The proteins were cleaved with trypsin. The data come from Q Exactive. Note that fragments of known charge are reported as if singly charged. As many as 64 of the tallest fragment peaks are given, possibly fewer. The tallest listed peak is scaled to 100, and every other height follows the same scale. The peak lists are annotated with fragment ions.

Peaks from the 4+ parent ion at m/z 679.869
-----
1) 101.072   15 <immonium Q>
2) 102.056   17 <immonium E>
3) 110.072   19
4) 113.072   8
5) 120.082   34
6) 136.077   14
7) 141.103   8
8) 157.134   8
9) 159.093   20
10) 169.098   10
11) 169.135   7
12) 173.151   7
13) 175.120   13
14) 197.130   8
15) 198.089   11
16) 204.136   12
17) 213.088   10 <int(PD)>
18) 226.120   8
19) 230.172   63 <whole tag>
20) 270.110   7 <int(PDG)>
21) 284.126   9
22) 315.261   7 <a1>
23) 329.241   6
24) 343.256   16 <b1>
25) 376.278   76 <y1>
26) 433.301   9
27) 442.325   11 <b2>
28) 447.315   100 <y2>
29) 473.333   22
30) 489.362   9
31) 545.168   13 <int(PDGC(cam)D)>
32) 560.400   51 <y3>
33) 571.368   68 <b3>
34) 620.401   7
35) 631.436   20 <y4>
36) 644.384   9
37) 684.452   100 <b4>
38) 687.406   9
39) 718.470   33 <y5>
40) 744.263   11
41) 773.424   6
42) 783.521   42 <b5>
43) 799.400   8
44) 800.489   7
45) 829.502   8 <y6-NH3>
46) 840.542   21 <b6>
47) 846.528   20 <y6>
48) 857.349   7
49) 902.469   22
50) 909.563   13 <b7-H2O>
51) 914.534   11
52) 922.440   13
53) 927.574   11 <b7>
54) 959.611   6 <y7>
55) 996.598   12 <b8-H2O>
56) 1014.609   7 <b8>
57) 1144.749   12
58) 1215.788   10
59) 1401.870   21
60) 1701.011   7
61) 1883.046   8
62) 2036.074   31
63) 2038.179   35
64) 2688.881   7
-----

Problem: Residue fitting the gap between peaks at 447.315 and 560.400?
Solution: Measured gap 113.085 versus residue mass 113.084: a match to leucine or isoleucine (L/I).

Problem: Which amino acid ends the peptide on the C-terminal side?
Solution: Lysine, symbol K.

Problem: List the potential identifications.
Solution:
1) (tmt)-LVEIVGSSPDGC(cam)DQAIQSAIAK(tmt) | 0.99

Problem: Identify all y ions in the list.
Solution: y1, y2, y3, y4, y5, y6 and y7.

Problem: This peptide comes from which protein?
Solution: Dodecin domain-containing protein (H16_B0177, Q0K4U6), residues 8 to 29.

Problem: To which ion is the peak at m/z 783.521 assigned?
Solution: At m/z 783.521: b5, corresponding to the first 5 residues (LVEIV), charge 1+.